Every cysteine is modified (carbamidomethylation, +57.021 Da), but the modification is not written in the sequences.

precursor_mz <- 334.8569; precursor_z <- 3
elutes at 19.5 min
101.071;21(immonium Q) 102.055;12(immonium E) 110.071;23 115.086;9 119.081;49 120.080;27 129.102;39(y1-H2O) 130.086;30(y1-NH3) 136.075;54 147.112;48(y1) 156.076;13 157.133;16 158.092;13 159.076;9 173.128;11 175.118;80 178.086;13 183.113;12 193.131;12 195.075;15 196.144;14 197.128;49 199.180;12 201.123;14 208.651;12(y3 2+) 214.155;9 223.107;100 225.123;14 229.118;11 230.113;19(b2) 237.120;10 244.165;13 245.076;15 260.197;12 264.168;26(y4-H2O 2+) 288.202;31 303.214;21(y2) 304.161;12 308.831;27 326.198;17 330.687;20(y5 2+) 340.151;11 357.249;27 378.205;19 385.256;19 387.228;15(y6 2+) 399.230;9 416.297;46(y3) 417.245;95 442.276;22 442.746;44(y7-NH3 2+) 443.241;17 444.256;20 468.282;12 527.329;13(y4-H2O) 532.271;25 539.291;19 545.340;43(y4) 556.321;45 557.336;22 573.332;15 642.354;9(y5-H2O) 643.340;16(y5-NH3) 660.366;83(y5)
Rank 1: TQLDEIRK (confident)
PTMs: none; Calculated monoisotopic mass: 1001.5506 Da; Precursor mass error: -1.7 ppm; Cleavages seen: 6 of 7; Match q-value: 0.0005

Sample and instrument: The digestion used trypsin. The measurements were made on Q Exactive.